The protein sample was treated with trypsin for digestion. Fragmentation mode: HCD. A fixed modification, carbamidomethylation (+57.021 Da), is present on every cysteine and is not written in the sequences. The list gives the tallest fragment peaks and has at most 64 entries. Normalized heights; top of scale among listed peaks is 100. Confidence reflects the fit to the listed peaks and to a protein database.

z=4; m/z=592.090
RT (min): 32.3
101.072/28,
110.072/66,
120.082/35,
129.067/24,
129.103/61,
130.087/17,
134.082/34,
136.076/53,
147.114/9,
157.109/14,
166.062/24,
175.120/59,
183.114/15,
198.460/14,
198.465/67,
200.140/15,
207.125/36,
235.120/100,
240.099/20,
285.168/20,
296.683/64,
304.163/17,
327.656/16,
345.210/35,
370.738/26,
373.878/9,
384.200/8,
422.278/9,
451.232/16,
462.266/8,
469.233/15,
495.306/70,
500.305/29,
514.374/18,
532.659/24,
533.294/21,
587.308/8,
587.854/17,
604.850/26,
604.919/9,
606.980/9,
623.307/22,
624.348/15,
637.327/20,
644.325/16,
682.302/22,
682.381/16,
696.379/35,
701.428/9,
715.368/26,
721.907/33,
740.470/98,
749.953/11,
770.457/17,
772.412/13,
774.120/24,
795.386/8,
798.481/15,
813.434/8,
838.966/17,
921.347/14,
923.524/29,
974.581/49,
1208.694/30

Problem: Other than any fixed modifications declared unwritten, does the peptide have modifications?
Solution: None to report.

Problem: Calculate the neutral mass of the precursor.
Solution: (m/z − 1.00728) × 4 = 2364.331 Da.

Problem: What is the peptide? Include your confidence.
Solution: RQPLPPPHPHPHPHPELLLR [0.99]

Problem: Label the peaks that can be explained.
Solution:
101.07 immonium Q
110.07 immonium H
134.08 b2-H2O²⁺
157.11 y1-H2O
175.12 y1
207.13 PH-CO internal
235.12 PH internal
285.17 b2
296.68 b5²⁺
345.21 b6²⁺
370.74 y6²⁺
462.27 b8²⁺
469.23 PHPH internal
495.31 b4
514.37 y4
604.85 y10²⁺
624.35 y16³⁺
696.38 b12²⁺
721.91 y12²⁺
740.47 y6
813.43 b14²⁺
838.97 y14²⁺
923.52 b8
974.58 y8
1208.69 y10

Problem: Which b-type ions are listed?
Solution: b2, b4, b5, b6, b8, b12 and b14.

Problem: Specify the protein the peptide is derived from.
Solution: Forkhead box protein D2 (FOXD2, O60548), residues 225 to 244.

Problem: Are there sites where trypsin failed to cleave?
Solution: Missed cleavages: 1; C-terminal to R1.